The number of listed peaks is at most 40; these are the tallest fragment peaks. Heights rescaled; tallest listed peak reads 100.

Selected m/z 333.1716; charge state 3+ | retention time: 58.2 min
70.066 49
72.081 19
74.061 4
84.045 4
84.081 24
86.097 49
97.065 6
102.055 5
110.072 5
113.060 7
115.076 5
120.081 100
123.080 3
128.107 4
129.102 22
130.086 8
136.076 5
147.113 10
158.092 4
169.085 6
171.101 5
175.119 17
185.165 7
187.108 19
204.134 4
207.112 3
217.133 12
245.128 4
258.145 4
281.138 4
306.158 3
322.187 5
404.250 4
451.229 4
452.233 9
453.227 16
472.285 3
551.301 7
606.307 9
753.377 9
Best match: FPFSDKEK
Posterior probability: 98%
Chemical formula: C47H68N10O14
Precursor error: +1.3 ppm
Explained intensity: 55%
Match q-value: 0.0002
Taxon: Mus musculus
Observed mass: 996.493 Da
Residues the ladder does not order: F1-P2, S4-D5, K6-E7
Fragment ions: 147.11 y1, 74.06 y1²⁺, 404.25 y3, 606.31 y5, 753.38 y6, 245.13 b2, 129.10 y1-H2O, 130.09 y1-NH3, 258.15 y2-H2O, 217.13 a2, 70.07 imm. P, 84.05 imm. E-H2O, 84.08 imm. K-NH3, 102.06 imm. E, 120.08 imm. F

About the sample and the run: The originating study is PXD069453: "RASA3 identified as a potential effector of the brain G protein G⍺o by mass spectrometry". Sample organism: Mus musculus. Protease: trypsin. Note that the instrument was Q Exactive Plus.